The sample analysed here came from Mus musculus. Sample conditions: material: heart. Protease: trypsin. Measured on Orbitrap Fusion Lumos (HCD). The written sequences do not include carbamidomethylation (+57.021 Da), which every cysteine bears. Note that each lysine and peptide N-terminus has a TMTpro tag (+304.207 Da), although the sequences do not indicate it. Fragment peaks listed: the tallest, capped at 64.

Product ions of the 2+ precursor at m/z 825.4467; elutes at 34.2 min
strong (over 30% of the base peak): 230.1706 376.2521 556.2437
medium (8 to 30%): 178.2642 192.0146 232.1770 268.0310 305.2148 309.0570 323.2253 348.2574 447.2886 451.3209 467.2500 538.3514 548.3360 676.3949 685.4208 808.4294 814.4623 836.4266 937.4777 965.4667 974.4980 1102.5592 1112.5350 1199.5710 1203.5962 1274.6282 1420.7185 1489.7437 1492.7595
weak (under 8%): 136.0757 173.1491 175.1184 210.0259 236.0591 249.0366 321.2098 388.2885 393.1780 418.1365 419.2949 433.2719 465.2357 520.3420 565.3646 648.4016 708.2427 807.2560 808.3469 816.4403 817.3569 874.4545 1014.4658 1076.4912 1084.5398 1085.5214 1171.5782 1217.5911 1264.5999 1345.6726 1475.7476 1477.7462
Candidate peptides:
1) AATQCEFSK (confident)
Theoretical neutral mass: 1648.8740 Da
Error: +2.9 ppm
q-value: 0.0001
Order not shown by the fragments: none
Fragment matches:
305.21,tag ion
348.26,a1
376.25,b1
418.14,int. QCE
419.29,a2
447.29,b2
451.32,y1
520.34,a3
538.35,y2
548.34,b3
648.40,a4
676.39,b4
685.42,y3
808.43,a5
814.46,y4
816.44,p-H2O++
836.43,b5
937.48,a6
965.47,b6
974.50,y5
1084.54,y6-H2O
1085.52,y6-NH3
1102.56,y6
1112.54,b7
1171.58,a8
1199.57,b8
1203.60,y7
1274.63,y8